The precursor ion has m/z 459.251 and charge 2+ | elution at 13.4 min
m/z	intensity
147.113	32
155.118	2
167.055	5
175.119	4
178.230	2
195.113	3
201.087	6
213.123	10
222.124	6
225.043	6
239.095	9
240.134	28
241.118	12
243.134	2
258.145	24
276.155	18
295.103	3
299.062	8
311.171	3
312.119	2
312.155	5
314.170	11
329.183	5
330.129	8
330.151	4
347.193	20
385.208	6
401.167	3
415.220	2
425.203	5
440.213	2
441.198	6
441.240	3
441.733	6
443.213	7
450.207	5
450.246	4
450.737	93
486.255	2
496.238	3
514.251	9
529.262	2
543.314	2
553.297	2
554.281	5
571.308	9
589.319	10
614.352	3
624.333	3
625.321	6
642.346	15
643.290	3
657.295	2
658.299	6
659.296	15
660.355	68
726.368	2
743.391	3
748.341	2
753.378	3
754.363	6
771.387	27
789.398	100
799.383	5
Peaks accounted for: 147.113 [y1], 276.155 [y2], 347.193 [y3], 589.319 [y5], 660.355 [y6], 789.398 [y7], 258.145 [b2], 329.183 [b3], 571.308 [b5], 642.346 [b6], 771.387 [b7], 240.134 [b2-18], 241.118 [b2-17], 311.171 [b3-18], 312.155 [b3-17], 440.213 [b4-18], 441.198 [b4-17], 553.297 [b5-18], 554.281 [b5-17], 624.333 [b6-18], 625.321 [b6-17], 753.378 [b7-18], 754.363 [b7-17], 543.314 [a5], 614.352 [a6], 743.391 [a7], 450.246 [parent-18^2], 450.737 [parent-17^2], 201.087 [int(EA)], 243.134 [int(EL)], 312.119 [int(EAE-18)], 314.170 [int(AEL)], 330.129 [int(EAE)], 385.208 [int(AELA)], 443.213 [int(EAEL)]
Ranked matches: {"KEAELAEK": "very high"}
Modifications: none | Matched intensity: 80% | Order not shown by the fragments: E4-L5

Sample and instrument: Species: Mus musculus. Experimental condition: strain: TSGFP trophoblast stem cell line; material: trophoblast stem cells; genotype: Tbl1x-3xFlag overexpression; treatment: PD0325901; dose: 3 µM; extract: anti-FLAG co-immunoprecipitation of nuclear extract, on-bead digest; method: Orbitrap Fusion Lumos. The peptides come from proteins digested with trypsin. Fragmented using HCD.